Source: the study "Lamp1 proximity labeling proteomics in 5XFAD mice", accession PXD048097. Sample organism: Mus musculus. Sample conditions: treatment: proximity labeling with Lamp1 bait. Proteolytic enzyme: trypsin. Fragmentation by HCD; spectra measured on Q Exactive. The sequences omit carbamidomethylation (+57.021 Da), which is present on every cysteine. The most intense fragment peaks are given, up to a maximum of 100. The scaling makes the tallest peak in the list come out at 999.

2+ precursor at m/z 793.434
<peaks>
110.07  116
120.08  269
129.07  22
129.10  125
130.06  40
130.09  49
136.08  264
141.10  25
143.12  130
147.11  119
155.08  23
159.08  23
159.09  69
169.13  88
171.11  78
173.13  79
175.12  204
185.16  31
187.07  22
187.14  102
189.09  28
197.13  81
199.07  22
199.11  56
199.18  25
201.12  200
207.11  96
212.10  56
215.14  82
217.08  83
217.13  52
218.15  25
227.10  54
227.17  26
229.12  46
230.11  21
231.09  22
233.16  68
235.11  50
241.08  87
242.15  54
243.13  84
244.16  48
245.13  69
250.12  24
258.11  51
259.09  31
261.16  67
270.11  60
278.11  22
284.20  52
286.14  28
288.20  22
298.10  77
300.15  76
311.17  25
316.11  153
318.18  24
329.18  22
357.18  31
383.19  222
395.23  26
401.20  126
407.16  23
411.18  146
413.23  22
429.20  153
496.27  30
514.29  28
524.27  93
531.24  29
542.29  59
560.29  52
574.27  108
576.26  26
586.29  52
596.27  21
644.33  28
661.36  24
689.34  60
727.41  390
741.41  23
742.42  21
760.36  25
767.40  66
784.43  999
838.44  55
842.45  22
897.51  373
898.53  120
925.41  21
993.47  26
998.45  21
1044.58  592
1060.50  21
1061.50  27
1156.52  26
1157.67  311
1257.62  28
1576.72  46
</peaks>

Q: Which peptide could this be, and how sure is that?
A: Q(deam)EGIIFIGPPSSAIR
Conf.: 99%

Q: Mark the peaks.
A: y1 (175.12), y2 (288.20), y7 (727.41), y8 (784.43), y9 (897.51), y10 (1044.58), y11 (1157.67), b2 (259.09), b3 (316.11), b4 (429.20), b5 (542.29), b6 (689.34), y8-NH3 (767.40), b2-H2O (241.08), b3-H2O (298.10), b4-H2O (411.18), b5-H2O (524.27), a2 (231.09), a4 (401.20), a6 (661.36), internal GI-CO (143.12), internal GP (155.08), internal SA (159.08), internal GI (171.11), internal EG (187.07), internal II-CO (199.18), internal II (227.17), internal IF-CO (233.16), internal IF (261.16), internal GII (284.20), internal EGI (300.15), internal FIG (318.18), internal EGII (413.23), F immonium (120.08)

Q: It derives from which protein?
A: Methylcrotonoyl-CoA carboxylase subunit alpha, mitochondrial (Mccc1, Q99MR8), residues 140 to 154.

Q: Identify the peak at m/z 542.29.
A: The signal at m/z 542.29 corresponds to b5, namely the first 5 residues (QEGII), charge 1+.

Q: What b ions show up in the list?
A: b2, b3, b4, b5 and b6.